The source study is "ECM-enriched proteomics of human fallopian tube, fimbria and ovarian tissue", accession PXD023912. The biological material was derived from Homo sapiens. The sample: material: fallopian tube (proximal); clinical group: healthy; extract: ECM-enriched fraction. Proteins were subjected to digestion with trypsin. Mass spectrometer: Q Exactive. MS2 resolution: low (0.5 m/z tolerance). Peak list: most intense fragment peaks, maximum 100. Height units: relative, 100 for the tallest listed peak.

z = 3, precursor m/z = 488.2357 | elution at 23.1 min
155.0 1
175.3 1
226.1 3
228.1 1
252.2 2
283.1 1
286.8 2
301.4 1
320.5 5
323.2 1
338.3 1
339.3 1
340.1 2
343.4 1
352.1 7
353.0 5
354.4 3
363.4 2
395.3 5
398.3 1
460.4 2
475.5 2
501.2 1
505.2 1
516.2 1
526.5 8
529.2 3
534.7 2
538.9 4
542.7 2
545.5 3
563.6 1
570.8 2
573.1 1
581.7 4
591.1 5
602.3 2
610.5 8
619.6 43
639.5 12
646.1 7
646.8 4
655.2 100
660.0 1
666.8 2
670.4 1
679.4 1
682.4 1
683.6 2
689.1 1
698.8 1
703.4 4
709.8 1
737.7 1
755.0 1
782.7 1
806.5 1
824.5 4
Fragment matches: 591.1 = y11++ | 655.2 = y12++ | 703.4 = y13++
Assignment: GPQDGNQQPAPPEK [likely]